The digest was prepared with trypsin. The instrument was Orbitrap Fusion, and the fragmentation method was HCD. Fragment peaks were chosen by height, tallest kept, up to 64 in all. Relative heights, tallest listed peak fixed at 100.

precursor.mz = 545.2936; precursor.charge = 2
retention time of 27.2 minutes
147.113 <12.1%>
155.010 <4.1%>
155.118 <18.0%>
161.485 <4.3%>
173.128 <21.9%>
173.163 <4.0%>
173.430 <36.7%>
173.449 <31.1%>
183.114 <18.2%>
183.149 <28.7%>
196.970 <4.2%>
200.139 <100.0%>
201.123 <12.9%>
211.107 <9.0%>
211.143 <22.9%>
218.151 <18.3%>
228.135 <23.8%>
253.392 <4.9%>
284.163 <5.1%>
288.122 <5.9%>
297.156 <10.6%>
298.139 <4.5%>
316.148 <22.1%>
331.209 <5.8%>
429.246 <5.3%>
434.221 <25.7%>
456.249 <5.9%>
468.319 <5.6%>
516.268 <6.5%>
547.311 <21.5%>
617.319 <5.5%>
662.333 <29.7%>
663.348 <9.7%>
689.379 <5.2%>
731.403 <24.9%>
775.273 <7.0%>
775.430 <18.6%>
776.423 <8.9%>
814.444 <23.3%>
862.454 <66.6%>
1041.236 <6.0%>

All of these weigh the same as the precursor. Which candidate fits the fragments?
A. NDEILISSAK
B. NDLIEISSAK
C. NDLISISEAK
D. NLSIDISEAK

D
Number of matched b and y ions: 2 for A, 3 for B, 5 for C and 8 for D.

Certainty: 0.99
Annotation: y1 (147.113), a2 (200.139), y2-NH3 (201.123), b2-NH3 (211.107), y2 (218.151), b2 (228.135), internal SEA (288.122), b3-H2O (297.156), b3-NH3 (298.139), y4 (434.221), y5 (547.311), y6 (662.333), y7 (775.430), y8 (862.454)